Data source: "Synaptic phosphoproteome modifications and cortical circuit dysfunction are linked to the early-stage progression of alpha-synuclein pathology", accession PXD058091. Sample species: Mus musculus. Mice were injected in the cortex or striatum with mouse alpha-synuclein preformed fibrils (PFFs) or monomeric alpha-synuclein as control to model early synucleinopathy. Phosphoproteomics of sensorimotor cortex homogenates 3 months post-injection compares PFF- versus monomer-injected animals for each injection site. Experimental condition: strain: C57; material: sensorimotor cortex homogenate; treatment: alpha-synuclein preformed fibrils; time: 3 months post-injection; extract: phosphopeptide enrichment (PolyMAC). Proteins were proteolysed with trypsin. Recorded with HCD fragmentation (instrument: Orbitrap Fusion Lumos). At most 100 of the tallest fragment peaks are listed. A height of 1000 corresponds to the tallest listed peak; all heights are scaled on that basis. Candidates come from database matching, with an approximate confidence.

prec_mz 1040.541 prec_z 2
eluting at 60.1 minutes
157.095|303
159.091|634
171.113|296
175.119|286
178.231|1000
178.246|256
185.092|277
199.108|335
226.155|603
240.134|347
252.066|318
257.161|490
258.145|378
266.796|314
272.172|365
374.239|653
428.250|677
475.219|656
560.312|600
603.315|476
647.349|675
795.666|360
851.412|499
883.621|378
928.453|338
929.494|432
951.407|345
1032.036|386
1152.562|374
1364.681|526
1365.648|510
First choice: KPTEFIGGVSSTTQSWVQK
Confidence in the match: 0.90
Elemental formula: C93H146N24O30
Theoretical neutral mass: 2079.0637 Da
Share of listed intensity explained: 46%
Backbone bonds with an ion: 7 of 18
Organism: Mus musculus
Annotated peaks: 647.349 = y5, 475.219 = int PTEF, 374.239 = y3, 159.091 = imm W, 226.155 = b2, 560.312 = y4, 1364.681 = y13, 257.161 = y2-H2O, 603.315 = b5, 929.494 = b9, 1032.036 = p-NH3^2, 258.145 = y2-NH3